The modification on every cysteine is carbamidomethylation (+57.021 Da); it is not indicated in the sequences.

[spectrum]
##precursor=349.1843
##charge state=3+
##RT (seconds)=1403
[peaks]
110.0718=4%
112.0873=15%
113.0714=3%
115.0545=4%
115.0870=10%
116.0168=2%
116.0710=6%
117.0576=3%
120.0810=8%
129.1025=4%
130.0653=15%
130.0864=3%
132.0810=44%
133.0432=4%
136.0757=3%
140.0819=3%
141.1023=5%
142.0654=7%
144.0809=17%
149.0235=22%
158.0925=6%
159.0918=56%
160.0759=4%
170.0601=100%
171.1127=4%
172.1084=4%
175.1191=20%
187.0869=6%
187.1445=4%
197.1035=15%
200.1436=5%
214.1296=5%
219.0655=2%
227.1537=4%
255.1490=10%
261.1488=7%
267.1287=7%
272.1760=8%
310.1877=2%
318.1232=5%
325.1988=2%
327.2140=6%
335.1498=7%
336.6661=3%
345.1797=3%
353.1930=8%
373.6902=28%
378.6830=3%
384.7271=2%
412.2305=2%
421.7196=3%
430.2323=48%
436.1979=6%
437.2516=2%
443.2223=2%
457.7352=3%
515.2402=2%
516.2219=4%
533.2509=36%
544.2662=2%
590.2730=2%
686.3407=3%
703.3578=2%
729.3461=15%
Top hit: WIGRPTCR
Match confidence: secure, 99%
Modified residues: only the fixed ones; Molecular formula: C45H72N16O11S; Backbone bonds with an ion: 7 of 7; Stretches of unproven order: none
Identified fragments:
m/z 112.0873: immonium R-NH3
m/z 133.0432: immonium C(cam)
m/z 158.0925: y1-NH3+
m/z 159.0918: immonium W
m/z 175.1191: y1+
m/z 267.1287: y4++
m/z 272.1760: a2+
m/z 318.1232: y2-NH3+
m/z 327.2140: internal-IGR
m/z 335.1498: y2+
m/z 336.6661: y5-NH3++
m/z 345.1797: y5++
m/z 373.6902: y6++
m/z 412.2305: internal-GRPT
m/z 421.7196: y7-NH3++
m/z 430.2323: y7++
m/z 436.1979: y3+
m/z 515.2402: y4-H2O+
m/z 516.2219: y4-NH3+
m/z 533.2509: y4+
m/z 729.3461: y6-NH3+

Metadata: Biological source: Equus caballus. Sample conditions: material: synovial fluid; extract: native (no depletion). The proteins had been digested by trypsin. These spectra were measured on Q Exactive.